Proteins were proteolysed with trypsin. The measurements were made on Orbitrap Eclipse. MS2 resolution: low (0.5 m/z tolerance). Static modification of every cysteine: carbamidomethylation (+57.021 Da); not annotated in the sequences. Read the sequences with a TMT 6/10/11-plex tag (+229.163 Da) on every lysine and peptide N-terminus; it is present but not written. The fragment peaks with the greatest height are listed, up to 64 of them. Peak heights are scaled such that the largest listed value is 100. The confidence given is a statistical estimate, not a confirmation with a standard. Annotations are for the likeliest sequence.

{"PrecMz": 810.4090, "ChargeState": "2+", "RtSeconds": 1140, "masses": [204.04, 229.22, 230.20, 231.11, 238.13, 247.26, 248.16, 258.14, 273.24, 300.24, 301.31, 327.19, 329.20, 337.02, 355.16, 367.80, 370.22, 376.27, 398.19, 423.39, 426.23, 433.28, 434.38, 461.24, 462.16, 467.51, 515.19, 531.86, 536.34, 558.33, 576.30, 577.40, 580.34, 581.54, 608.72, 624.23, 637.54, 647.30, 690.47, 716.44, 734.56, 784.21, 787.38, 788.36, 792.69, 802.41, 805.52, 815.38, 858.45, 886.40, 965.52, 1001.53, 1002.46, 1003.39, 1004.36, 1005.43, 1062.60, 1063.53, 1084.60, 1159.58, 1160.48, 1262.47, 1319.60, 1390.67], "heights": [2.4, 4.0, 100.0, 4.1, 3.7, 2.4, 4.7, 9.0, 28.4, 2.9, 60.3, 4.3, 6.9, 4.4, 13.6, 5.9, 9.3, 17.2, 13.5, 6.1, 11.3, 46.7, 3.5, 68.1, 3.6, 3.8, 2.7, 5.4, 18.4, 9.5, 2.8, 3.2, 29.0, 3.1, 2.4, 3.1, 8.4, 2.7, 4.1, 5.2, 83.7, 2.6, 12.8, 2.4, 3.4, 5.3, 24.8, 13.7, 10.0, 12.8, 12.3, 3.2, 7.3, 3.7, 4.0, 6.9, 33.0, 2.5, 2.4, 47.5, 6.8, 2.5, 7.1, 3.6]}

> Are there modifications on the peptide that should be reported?
No, none to report.

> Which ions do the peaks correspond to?
734.56: y4 | 461.24: b2 | 301.31: b1 | 1159.58: y8 | 433.28: a2 | 1062.60: y7 | 580.34: y8^2+ | 273.24: a1 | 805.52: y5 | 536.34: y2 | 376.27: y1 | 815.38: b5 | 787.38: a5 or y5-H2O | 886.40: b6 | 965.52: y6 | 858.45: a6 | 558.33: b3 | 637.54: y3 or b4-H2O | 1319.60: y9 | 1160.48: y8 iso1 | 531.86: y7^2+ | 716.44: y4-H2O | 462.16: b2 iso1 | 1063.53: y7 iso1 | 1084.60: b8

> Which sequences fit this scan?
ACPPCAPTCK (0.99)

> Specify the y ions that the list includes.
y1, y2, y4, y5, y6, y7, y8 and y9.

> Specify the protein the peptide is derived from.
Receptor tyrosine-protein kinase erbB-2 (Erbb2, P70424), residues 192 to 201.

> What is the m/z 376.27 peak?
That's y1 at m/z 376.27, in other words the last residue (K), charge 1+.

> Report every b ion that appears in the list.
b1, b2, b3, b5, b6 and b8.